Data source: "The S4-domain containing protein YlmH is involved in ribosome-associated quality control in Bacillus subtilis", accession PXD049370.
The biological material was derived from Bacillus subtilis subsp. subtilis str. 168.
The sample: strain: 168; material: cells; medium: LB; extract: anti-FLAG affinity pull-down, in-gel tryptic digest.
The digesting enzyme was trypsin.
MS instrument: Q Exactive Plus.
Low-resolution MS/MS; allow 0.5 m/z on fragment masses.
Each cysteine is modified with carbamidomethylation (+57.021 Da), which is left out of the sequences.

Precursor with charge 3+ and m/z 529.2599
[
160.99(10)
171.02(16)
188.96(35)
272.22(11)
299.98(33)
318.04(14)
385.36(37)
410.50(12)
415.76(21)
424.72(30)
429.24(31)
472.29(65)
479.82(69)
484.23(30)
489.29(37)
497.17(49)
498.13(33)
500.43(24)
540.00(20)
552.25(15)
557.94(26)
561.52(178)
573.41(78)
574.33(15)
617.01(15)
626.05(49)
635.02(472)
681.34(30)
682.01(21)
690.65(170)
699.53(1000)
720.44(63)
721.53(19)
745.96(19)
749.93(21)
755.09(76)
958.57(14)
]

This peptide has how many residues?
A total of 13 residues.

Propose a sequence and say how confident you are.
STEFYTHFTSPIR
Posterior probability: 0.99

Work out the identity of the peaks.
- 385.36: y3
- 424.72: b7-H2O++
- 429.24: y7++
- 472.29: y4
- 479.82: y8++
- 557.94: b9++
- 561.52: y9++
- 573.41: y5
- 574.33: y5 M+1
- 635.02: y10++
- 690.65: y11-H2O++
- 699.53: y11++
- 720.44: y6
- 721.53: y6 M+1
- 749.93: y12++
- 958.57: y8

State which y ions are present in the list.
y3, y4, y5, y6, y7, y8, y9, y10, y11 and y12.

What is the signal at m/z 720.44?
m/z 720.44 is due to y6, that is, the last 6 residues (FTSPIR), charge 1+.